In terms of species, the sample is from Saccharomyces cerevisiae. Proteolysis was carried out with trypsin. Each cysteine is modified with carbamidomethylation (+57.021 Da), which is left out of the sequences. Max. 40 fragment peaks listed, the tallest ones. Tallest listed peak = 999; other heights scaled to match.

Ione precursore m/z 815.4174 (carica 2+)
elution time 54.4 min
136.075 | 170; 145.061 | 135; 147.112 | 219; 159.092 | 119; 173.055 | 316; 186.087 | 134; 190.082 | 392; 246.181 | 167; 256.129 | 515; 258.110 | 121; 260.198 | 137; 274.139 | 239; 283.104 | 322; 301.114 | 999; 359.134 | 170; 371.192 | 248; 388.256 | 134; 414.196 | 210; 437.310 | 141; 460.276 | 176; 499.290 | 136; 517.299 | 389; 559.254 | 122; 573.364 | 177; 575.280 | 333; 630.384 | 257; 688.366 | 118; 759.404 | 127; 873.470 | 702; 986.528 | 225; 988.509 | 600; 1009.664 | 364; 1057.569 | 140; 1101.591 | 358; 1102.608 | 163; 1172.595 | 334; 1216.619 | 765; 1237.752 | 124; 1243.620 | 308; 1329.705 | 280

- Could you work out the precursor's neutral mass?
  Using (m/z − 1.00728) × 2, the mass is 1628.820 Da.

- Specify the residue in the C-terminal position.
  Lysine (K)

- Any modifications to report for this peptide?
  No modifications to list.

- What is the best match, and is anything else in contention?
  DGQIDIDGWIEQLK
ID confidence: 0.99

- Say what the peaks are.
  147.112 -> y1 | 260.198 -> y2 | 388.256 -> y3 | 517.299 -> y4 | 630.384 -> y5 | 988.509 -> y8 | 1101.591 -> y9 | 1216.619 -> y10 | 1329.705 -> y11 | 173.055 -> b2 | 301.114 -> b3 | 414.196 -> b4 | 499.290 -> y4-H2O | 283.104 -> b3-H2O | 145.061 -> a2 | 186.087 -> internal GQ | 258.110 -> internal EQ | 359.134 -> internal DGW | 371.192 -> internal IEQ | 159.092 -> imm. W

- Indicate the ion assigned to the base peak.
  The signal at m/z 301.114 is annotated b3: the first 3 residues (DGQ), charge 1+.

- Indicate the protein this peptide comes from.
  Aspartate aminotransferase, mitochondrial (AAT1, Q01802), residues 178 to 191.

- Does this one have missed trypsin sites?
  There are none.